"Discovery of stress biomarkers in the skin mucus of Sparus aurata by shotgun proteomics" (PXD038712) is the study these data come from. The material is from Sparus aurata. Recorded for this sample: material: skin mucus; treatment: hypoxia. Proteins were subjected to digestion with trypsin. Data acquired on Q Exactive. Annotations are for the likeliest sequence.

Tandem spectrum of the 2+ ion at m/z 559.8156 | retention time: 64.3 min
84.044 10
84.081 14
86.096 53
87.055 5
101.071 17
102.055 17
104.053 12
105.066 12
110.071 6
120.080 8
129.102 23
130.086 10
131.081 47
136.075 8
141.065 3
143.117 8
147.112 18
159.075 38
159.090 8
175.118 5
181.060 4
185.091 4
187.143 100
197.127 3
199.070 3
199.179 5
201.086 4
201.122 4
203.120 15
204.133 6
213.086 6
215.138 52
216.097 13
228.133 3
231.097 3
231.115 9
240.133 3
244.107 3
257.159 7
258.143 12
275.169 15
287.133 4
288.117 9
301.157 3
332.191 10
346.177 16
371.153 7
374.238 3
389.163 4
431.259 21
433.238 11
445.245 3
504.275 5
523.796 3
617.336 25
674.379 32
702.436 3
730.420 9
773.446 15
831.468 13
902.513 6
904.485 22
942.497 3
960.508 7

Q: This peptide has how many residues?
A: Number of residues: 12.

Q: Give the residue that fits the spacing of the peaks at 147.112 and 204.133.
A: The difference is 57.021, which corresponds to glycine (G), residue mass 57.021.

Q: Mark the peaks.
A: y1 147.112, y2 204.133, y3 275.169, y4 332.191, y5 433.238, y6 504.275, y8 674.379, y9 773.446, y10 904.485, b2 215.138, b3 346.177, b4 445.245, y1-H2O 129.102, y1-NH3 130.086, y3-H2O 257.159, y3-NH3 258.143, b2-H2O 197.127, a2 187.143, internal MV-CO 203.120, internal MV 231.115, internal GATG 287.133, imm(K-NH3) 84.081, imm(L/I) 86.096, imm(M) 104.053

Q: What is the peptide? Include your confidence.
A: {"TIMVLGATGAGK": 0.99}
Probably mixed in: SAETLWGVQK (2+, m/z 559.80): b2 159.075, b3 288.117, y3 374.238, b4 389.163, y4 431.259, y5 617.336, y6 730.420, y7 831.468, y8 960.508